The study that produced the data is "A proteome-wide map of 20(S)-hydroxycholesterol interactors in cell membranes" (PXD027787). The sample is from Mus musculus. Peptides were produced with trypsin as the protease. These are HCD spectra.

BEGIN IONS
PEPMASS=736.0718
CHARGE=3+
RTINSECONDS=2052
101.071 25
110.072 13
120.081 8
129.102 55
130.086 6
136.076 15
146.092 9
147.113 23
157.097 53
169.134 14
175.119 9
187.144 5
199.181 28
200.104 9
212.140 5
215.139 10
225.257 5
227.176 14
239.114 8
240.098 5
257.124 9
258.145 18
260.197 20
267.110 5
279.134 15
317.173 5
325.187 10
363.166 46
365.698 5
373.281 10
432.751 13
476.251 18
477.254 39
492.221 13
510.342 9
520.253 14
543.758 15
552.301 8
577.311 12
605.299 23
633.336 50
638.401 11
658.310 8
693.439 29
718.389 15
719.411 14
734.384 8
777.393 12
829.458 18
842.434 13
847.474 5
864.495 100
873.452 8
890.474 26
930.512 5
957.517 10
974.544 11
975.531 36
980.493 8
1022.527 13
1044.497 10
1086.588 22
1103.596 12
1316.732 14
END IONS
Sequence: (+43.01)-LTPGVHELPVQQPEQHILK
Assignment confidence: 0.85
Modifications: carbamylation on the N-terminus | Formula: C99H160N28O29 | Error: +1.3 ppm | Matched intensity: 62% | Bond coverage: 11 of 18 | Taxon: Mus musculus | Neutral mass: 2205.194 Da | Order taken from the database: P3-E7, P9-V10, P13-E14
Annotation:
101.071,immonium Q
110.072,immonium H
129.102,a1
130.086,y1-NH3
147.113,y1
157.097,b1
187.144,y3 2+
199.181,internal IL-CO
227.176,internal IL
239.114,internal HE-CO
257.124,internal QQ
258.145,b2
260.197,y2
267.110,internal HE
325.187,internal PVQ
373.281,y3
432.751,y7 2+
492.221,internal PEQH
510.342,y4
520.253,internal PGVHE
552.301,y9-NH3 2+
633.336,internal PGVHEL
638.401,y5
718.389,internal PEQHIL
777.393,b7
847.474,y7-NH3
864.495,y7
890.474,b8
974.544,y8-H2O
975.531,y8-NH3
1086.588,b10
1103.596,y9-NH3
1316.732,y11